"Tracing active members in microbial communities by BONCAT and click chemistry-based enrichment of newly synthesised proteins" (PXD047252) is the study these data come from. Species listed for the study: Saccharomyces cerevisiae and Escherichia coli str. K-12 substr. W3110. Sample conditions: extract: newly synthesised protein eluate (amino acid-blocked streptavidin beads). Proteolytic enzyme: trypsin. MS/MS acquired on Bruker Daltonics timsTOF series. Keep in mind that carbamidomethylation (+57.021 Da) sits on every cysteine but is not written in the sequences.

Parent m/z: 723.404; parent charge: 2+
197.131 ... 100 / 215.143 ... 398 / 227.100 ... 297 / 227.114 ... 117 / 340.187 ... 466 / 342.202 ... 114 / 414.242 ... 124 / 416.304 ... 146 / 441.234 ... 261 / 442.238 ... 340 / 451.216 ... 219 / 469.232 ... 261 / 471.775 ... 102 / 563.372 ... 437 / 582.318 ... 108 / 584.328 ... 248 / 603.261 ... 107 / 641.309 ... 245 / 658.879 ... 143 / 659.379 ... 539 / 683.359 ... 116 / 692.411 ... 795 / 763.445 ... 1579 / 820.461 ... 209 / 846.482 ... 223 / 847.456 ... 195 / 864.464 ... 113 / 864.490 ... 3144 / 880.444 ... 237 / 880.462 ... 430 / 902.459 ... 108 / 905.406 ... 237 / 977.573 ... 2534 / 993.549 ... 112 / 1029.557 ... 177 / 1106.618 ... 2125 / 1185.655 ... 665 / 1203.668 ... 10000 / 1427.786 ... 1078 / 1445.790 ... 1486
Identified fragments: y3 +IKR (416.30); y4 +F (563.37); y5 +E (692.41); y6 +A (763.45); y7 +T (864.49); y8 +L (977.57); y9 +E (1106.62); y10 +P (1203.67); y11++ +L (658.88); b3 +ELP (340.19); b4 +E (469.23); b5 +L (582.32); b6 +T (683.36); y7-H2O (846.48); y7-NH3 (847.46); y10-H2O (1185.66); b4-H2O (451.22); a2 (215.14); a4 (441.23); parent (1445.79); PE internal (227.10); PELTAE internal (641.31)
Peptide: ELPELTAEFIKR
Conf.: high
Also possible: nothing close
PTMs: none
Elemental formula: C66H108N16O20
Share of listed intensity explained: 85%
Bonds covered: 9 of 11
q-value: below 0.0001